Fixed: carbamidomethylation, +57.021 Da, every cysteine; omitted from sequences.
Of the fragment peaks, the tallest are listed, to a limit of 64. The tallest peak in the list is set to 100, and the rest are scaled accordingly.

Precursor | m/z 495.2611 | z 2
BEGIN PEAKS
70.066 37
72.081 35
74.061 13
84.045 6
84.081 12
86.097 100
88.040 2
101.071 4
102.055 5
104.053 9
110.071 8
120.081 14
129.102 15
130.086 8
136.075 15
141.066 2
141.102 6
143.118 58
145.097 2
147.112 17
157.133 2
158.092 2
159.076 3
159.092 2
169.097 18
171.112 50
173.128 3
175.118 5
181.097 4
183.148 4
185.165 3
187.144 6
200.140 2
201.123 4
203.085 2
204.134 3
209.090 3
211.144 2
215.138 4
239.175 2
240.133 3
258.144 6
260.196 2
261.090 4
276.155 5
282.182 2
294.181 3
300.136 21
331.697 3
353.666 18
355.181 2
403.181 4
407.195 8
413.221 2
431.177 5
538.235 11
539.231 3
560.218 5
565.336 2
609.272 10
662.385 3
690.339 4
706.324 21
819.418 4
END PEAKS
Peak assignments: 147.112 -> y1 | 276.155 -> y2 | 407.195 -> y3 | 538.235 -> y4 | 609.272 -> y5 | 706.324 -> y6 | 353.666 -> y6 2+ | 171.112 -> b2 | 129.102 -> y1-H2O | 130.086 -> y1-NH3 | 258.144 -> y2-H2O | 143.118 -> a2 | 141.102 -> PA-CO internal | 169.097 -> PA internal | 183.148 -> LP-CO internal | 203.085 -> AM internal | 211.144 -> LP internal | 261.090 -> ME internal | 282.182 -> LPA internal | 300.136 -> PAM internal | 413.221 -> LPAM internal | 431.177 -> PAMM internal | 560.218 -> PAMME internal | 70.066 -> immonium P | 72.081 -> immonium V | 84.045 -> immonium E-H2O | 84.081 -> immonium K-NH3 | 86.097 -> immonium L/I | 102.055 -> immonium E | 104.053 -> immonium M
Sequence: AVLPAMMEK (99%)
Formula: C43H76N10O12S2 | Explained intensity: 78% | Bond coverage: 7 of 8 | Stretches of unproven order: A1-V2

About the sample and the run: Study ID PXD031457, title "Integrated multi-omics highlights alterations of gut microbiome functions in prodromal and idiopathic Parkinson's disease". Conditions of this sample: organism: human gut metagenome; material: feces. Proteolysis: trypsin. The mass spectrometer used for acquisition was Q Exactive HF.